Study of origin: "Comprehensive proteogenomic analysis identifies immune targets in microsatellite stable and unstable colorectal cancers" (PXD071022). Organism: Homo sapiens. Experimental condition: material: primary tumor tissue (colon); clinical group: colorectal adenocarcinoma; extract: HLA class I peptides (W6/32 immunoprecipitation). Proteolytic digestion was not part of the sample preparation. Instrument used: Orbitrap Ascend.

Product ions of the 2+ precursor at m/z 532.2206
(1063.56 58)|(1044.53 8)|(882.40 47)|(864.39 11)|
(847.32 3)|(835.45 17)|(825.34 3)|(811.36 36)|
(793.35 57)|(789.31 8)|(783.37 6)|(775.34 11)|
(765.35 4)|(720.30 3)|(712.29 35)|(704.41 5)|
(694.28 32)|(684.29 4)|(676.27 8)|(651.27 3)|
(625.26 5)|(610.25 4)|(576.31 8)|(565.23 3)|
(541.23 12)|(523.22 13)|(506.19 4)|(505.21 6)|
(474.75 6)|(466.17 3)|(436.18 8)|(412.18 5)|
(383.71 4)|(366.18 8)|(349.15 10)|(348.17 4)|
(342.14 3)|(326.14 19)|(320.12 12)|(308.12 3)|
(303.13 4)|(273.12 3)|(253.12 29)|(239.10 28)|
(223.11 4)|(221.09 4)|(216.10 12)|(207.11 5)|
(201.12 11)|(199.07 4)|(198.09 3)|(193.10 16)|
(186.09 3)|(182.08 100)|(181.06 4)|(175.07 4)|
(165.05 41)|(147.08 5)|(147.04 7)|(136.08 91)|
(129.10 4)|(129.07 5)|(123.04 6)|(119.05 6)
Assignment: SSYGQSQSGY
Confidence: low
Competing matches: SQSGYSQSYG (low)
More than one peptide fits the precursor and some of the fragments.
Measured neutral mass: 1062.427 Da
Identified fragments (best match):
y1: 182.08
y2: 239.10
y3: 326.14
y5: 541.23
b2: 175.07
b5: 523.22
b6: 610.25
b8: 825.34
y2-H2O: 221.09
y3-H2O: 308.12
y4-H2O: 436.18
y6-H2O: 651.27
b3-H2O: 320.12
b5-H2O: 505.21
b5-NH3: 506.19
b7-H2O: 720.30
a2: 147.08
int. GQS: 273.12
int. SQS: 303.13
int. YGQ: 349.15
Imm-Y: 136.08